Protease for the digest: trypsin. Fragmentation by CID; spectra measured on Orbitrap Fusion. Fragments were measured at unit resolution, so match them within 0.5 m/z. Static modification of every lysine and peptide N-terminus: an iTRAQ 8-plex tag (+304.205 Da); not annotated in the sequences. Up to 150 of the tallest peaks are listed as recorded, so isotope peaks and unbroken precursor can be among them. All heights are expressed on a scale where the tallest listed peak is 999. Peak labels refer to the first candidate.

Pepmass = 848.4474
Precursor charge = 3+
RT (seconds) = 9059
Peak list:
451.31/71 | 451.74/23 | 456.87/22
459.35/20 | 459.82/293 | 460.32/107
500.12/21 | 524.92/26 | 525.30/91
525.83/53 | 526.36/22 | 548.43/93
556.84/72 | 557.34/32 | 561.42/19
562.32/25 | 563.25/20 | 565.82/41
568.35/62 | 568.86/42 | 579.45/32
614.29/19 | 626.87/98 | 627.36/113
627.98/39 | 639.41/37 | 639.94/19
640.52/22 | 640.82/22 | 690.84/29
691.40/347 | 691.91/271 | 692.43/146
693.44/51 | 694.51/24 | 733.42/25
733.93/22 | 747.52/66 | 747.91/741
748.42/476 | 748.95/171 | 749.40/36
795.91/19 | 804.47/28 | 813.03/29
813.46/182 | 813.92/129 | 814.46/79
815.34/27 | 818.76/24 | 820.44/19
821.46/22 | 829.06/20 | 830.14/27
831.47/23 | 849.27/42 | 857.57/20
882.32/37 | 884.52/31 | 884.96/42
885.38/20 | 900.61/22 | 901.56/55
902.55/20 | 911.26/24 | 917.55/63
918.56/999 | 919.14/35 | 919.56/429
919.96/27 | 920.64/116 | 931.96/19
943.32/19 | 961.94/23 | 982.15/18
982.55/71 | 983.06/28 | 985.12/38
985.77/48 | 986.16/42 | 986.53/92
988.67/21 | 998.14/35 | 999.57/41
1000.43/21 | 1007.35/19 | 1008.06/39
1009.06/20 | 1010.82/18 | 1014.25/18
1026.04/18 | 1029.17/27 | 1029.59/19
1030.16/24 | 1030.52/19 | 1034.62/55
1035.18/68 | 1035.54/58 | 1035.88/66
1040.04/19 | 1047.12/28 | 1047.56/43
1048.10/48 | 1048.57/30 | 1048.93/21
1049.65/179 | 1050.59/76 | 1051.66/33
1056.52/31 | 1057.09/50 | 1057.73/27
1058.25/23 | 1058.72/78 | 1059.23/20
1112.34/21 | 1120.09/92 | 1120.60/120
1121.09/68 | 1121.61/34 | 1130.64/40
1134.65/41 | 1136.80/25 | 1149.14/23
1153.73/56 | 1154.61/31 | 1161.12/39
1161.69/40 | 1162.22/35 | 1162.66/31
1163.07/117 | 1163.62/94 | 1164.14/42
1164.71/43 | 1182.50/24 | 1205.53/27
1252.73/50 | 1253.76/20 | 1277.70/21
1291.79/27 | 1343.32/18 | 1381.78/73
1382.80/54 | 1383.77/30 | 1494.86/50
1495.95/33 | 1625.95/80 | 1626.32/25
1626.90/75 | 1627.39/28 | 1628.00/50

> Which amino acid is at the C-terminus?
K, that is, lysine.

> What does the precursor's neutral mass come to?
In daltons, 2542.320, from (m/z − 1.00728) × 3.

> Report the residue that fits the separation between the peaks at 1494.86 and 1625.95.
The observed gap, 131.09, agrees with the residue mass of methionine (M), 131.04.

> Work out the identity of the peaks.
451.31 y(1), 459.82 y(5)²⁺, 525.30 y(6)²⁺, 579.45 y(2), 626.87 b(8)²⁺, 691.40 b(9)²⁺, 747.91 b(10)²⁺, 813.92 b(11)²⁺, 821.46 y(4), 900.61 y(5)-H2O, 918.56 y(5), 1049.65 y(6), 1050.59 y(6) M+1, 1153.73 b(7), 1154.61 b(7) M+1, 1252.73 b(8), 1253.76 b(8) M+1, 1291.79 y(8), 1381.78 b(9), 1382.80 b(9) M+1, 1494.86 b(10), 1495.95 b(10) M+1, 1625.95 b(11)

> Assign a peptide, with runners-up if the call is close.
TIDWVSFVEIMPQNQK
Match probability: 0.99

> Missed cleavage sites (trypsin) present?
None were missed.

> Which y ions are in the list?
y1, y2, y4, y5, y6 and y8.

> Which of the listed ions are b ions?
b7, b8, b9, b10 and b11.